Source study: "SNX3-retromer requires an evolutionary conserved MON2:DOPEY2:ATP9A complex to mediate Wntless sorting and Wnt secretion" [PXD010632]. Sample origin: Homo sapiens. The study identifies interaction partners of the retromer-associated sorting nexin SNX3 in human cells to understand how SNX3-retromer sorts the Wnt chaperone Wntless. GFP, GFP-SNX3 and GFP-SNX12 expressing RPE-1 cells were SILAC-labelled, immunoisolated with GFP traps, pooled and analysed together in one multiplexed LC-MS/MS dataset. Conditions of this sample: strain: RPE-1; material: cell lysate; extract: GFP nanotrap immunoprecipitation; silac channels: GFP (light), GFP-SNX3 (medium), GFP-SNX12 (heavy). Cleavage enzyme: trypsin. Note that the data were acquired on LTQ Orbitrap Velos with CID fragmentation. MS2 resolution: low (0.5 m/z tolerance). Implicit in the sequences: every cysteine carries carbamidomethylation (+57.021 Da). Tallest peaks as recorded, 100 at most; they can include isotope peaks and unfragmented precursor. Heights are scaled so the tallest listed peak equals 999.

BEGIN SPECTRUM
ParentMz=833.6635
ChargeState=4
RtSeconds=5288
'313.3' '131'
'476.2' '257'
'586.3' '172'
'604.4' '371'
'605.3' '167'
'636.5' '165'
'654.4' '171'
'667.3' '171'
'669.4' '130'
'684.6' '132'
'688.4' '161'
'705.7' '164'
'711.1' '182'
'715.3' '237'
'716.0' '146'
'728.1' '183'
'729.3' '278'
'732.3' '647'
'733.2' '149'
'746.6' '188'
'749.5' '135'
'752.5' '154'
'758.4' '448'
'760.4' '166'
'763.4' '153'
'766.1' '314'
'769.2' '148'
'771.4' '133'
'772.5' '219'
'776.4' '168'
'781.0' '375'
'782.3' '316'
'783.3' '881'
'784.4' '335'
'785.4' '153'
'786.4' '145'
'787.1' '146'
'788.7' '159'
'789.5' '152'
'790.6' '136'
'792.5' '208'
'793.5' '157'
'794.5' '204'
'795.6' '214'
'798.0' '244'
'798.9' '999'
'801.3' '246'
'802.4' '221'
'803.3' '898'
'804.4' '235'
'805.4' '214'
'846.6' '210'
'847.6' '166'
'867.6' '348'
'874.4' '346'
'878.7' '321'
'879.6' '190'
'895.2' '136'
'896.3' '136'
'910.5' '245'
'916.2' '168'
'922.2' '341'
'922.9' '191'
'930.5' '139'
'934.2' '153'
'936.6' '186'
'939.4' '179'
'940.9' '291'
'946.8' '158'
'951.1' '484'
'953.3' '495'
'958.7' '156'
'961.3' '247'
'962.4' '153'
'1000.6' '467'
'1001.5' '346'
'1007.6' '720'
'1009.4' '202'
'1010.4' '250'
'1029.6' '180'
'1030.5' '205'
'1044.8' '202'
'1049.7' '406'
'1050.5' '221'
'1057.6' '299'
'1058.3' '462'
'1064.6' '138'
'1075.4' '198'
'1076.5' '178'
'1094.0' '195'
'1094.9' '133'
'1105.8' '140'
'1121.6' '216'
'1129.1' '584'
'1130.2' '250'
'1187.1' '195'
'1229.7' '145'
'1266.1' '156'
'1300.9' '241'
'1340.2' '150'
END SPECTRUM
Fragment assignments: y3 +YQR(+10) at 476.2; y4 +Q at 604.4; y5 +Q at 732.3; y6 +A at 803.3; y7 +A at 874.4; y8 +S at 961.3; y9 +N at 1075.4; b7 at 783.3; b13^2+ at 758.4; b15^2+ +LQ at 878.7; b16^2+ +S at 922.2; b17^2+ +G at 951.1; b18^2+ +V at 1000.6; b20^2+ +DA at 1094.0; b21^2+ +A at 1129.1; b23^2+ +NS at 1229.7; b25^3+ +AA at 867.6; y5-17 at 715.3; y4-18 or b15^3+ at 586.3; y4 isotope at 605.3; y5 isotope at 733.2; b7 isotope at 784.4; y6 isotope at 804.4; y8 isotope at 962.4
Peptide: R(+10)QSGQTDPLQK(+8)EELQSGVDAANSAAQQYQR(+10) - 0.99
Calculated monoisotopic mass: 3330.6183 Da
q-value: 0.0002
Protein match: Ras GTPase-activating-like protein IQGAP1 (IQGAP1, P46940)
Species: Homo sapiens
Order not fixed by the main ion series: R1-D7, P8-E13, L14-Q15, D19-A20, Y28-R30